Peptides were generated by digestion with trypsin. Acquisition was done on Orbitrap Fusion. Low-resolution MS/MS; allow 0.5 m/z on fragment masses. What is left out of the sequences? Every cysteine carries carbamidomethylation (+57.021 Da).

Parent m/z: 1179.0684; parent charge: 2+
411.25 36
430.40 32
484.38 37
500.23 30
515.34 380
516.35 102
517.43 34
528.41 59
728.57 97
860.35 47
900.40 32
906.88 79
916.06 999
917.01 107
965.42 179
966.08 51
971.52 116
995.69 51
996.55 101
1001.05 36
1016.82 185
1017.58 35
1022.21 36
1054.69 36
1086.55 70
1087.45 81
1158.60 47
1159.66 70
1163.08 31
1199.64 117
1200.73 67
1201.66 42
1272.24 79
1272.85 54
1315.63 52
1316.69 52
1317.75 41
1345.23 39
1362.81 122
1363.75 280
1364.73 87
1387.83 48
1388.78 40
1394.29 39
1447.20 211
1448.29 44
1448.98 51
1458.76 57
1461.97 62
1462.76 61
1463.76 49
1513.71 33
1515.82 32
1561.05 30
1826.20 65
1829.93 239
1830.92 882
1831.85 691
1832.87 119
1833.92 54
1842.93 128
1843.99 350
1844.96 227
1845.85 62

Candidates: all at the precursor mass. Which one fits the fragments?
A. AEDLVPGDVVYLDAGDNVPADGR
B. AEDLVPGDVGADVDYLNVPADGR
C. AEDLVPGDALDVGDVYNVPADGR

A - AEDLVPGDVVYLDAGDNVPADGR. How many b and y ions match? 15 for A, 8 for B and 7 for C.

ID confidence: confident
Peak assignments:
| m/z | ion |
|---|---|
| 411.25 | b4-H2O+ |
| 515.34 | y5+ |
| 516.35 | y5+ isotope |
| 528.41 | b5+ |
| 728.57 | y7+ |
| 900.40 | y9+ |
| 965.42 | y19++ |
| 971.52 | y10+ |
| 995.69 | b10+ |
| 1086.55 | y11+ |
| 1158.60 | b11+ |
| 1199.64 | y12+ |
| 1200.73 | y12+ isotope |
| 1362.81 | y13+ |
| 1829.93 | y18+ |
| 1842.93 | b18+ |